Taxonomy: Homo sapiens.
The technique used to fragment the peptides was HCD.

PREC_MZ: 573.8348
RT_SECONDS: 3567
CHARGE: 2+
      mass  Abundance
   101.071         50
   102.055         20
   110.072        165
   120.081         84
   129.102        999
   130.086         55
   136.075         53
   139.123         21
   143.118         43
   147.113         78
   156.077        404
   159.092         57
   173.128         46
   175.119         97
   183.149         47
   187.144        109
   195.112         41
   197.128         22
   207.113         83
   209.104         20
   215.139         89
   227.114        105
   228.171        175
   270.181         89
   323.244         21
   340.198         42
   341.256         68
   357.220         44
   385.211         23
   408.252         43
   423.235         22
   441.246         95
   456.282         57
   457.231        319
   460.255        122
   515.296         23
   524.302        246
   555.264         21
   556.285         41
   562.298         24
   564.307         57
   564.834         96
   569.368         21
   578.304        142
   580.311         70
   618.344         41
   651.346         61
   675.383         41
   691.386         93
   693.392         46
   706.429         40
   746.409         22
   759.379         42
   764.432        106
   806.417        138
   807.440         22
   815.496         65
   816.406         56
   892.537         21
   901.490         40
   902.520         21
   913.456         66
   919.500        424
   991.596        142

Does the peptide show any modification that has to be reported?
None.

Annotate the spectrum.
919.500 -> y8, 156.077 -> y1, 524.302 -> y9 2+, 228.171 -> b2, 110.072 -> H immonium, 991.596 -> b9, 578.304 -> y5, 806.417 -> y7, 460.255 -> y8 2+, 187.144 -> int(TL-CO), 227.114 -> y2, 564.834 -> precursor-H2O 2+, 441.246 -> y4, 691.386 -> y6, 215.139 -> int(TL), 341.256 -> b3, 456.282 -> b4, 340.198 -> y3, 706.429 -> b6, 901.490 -> y8-H2O, 515.296 -> y9-H2O 2+, 197.128 -> int(TL-H2O), 423.235 -> y4-H2O, 323.244 -> b3-H2O, 569.368 -> b5, 209.104 -> y2-H2O

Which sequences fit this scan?
VKLDIHTLAH [firm, 99%]

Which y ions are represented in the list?
y1, y2, y3, y4, y5, y6, y7, y8 and y9.

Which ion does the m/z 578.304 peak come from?
The peak at m/z 578.304 is the ion y5, which here means the last 5 residues (HTLAH), charge 1+.

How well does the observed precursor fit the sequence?
Expected m/z 573.8351; deviation -0.6 ppm.

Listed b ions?
b2, b3, b4, b5, b6 and b9.